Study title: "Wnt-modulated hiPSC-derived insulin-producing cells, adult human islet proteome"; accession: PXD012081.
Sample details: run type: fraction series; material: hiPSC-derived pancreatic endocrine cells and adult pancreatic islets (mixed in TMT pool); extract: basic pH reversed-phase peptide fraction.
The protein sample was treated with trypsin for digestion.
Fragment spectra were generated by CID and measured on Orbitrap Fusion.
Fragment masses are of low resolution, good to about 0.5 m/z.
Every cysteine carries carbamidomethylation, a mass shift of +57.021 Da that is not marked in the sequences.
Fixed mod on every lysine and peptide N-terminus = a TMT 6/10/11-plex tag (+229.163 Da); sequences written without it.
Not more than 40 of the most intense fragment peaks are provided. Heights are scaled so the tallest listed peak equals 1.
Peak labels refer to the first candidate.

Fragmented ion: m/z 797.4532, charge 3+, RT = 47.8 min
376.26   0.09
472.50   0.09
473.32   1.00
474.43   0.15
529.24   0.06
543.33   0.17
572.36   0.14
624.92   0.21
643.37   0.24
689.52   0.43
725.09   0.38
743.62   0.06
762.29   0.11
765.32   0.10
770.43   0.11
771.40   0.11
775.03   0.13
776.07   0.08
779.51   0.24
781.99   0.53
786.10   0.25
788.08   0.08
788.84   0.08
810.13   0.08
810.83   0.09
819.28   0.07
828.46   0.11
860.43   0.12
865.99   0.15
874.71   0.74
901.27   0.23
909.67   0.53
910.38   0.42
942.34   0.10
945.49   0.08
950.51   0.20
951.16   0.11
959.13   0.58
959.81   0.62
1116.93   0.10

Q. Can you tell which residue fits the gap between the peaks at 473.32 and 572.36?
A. The spacing comes out at 99.04. That corresponds to valine (V), residue mass 99.07.

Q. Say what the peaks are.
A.
376.26	y1
473.32	y2
474.43	y2 M+1
543.33	b5++
572.36	y3
624.92	b6++
643.37	y4
689.52	b7++
725.09	b8++
781.99	b9++
810.83	b10++
828.46	y6
874.71	b11++
909.67	b12++
942.34	y7
950.51	b13-H2O++
959.81	b13++

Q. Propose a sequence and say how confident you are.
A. QKCPLYEANGQAVPK
Match confidence: high

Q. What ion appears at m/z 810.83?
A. m/z 810.83 is identified as b10++, representing the first 10 residues (QKCPLYEANG), charge 2+.

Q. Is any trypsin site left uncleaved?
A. n = 1; after K2.